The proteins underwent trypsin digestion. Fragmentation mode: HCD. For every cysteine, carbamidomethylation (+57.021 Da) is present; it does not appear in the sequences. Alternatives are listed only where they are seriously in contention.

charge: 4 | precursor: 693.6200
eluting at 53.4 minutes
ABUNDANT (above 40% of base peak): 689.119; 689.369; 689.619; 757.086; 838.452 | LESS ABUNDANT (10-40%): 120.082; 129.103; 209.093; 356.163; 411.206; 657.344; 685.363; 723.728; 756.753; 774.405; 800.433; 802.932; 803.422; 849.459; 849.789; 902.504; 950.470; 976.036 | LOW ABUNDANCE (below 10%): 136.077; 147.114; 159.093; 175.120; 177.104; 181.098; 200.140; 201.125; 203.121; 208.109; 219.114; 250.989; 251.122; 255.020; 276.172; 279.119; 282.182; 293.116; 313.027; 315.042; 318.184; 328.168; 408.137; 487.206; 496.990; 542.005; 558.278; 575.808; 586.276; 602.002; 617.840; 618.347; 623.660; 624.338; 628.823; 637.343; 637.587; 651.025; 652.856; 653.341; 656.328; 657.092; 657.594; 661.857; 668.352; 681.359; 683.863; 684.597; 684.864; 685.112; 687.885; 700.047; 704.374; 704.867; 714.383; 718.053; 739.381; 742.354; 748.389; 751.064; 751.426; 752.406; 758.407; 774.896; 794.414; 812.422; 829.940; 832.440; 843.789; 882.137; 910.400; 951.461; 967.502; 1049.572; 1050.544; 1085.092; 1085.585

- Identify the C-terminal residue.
  That is lysine (K).

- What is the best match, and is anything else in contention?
  QPFMVAFFKATEVHFRSIRSTGSK (prob. 0.99)

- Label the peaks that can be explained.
  689.369 is precursor-NH3++++; 689.619 is precursor-NH3++++ 13C; 689.119 is precursor-H2O++++; 838.452 is y(15)++; 757.086 is y(20)+++ 13C; 120.082 is imm F; 723.728 is y(19)+++; 756.753 is y(20)+++; 849.789 is y(22)+++ 13C; 129.103 is y(1)-H2O; 800.433 is y(21)+++; 802.932 is y(14)++; 902.504 is y(16)++; 356.163 is b(3)-NH3; 209.093 is b(2)-NH3; 950.470 is b(8)-H2O; 976.036 is y(17)++; 849.459 is y(22)+++; 651.025 is y(17)+++; 700.047 is y(18)+++; 487.206 is b(4)-NH3; 276.172 is internal FK; 208.109 is b(2)-H2O; 656.328 is b(6)-H2O; 586.276 is b(5)-NH3; 1085.585 is y(19)++ 13C; 687.885 is y(12)++; 951.461 is b(8)-NH3; 1049.572 is y(18)++; 602.002 is y(16)+++; 829.940 is y(15)-NH3++; 752.406 is y(13)++; 251.122 is internal FM-CO; 1085.092 is y(19)++; 279.119 is internal FM; 794.414 is y(14)-NH3++; 219.114 is internal AF; 147.114 is y(1); 201.125 is internal SI; 637.343 is y(22)++++; 318.184 is internal VAF; 200.140 is internal KA